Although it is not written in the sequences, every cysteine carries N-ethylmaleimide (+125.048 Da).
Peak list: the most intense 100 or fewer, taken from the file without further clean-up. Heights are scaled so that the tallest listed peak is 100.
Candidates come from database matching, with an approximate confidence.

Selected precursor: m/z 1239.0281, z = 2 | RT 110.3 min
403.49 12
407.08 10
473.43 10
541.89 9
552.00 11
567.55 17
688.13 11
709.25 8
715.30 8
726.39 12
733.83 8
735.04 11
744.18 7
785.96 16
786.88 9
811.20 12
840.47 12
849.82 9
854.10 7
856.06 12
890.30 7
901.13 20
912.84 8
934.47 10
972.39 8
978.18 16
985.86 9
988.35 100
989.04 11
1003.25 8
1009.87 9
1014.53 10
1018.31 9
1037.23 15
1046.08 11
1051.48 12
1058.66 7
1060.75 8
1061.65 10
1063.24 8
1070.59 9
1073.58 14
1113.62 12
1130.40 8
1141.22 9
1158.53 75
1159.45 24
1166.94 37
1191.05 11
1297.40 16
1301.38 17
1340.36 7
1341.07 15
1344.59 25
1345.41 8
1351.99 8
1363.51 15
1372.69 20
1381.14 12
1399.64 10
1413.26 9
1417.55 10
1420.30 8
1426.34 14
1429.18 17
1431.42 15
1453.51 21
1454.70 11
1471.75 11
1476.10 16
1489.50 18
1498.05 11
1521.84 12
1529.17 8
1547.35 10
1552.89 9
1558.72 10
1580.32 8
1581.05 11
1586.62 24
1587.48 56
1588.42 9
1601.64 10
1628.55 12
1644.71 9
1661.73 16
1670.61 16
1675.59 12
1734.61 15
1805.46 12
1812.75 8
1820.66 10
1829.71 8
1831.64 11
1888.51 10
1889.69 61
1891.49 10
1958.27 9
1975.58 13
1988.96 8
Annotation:
  715.30 y5
  901.13 y7 +DA
  988.35 y8 +S
  1158.53 y10 +GI
  1344.59 y11 +W
  1431.42 y12 +S
  1661.73 y14 +DD
  1889.69 y15 +C
  1988.96 y16 +V
  1166.94 y19++ +WGT
  1489.50 b13
  1975.58 b18
  1301.38 b11-H2O
  1018.31 a9
  1159.45 y10 13C
  1345.41 y11 13C
Assignment: GSWGTVCDDSWGISDANVVCR - confident, 99%
Mods: only the fixed ones; Theoretical neutral mass: 2476.0424 Da; Precursor mass error: -0.3 ppm; Share of listed intensity explained: 32%; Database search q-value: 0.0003; Source protein: Scavenger receptor cysteine-rich domain-containing protein DMBT1 (Dmbt1, Q60997); Protein positions: 1529-1549; Organism: Mus musculus; Observed mass: 2476.042 Da; Order not fixed by the main ion series: G1-S2, W3-T5, G12-I13, D15-A16, N17-V18, V19-R21

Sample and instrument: Proteins were proteolysed with trypsin. The mass spectrometer used was Orbitrap Fusion Lumos, with CID as the fragmentation method. Fragments were measured at unit resolution, so match them within 0.5 m/z.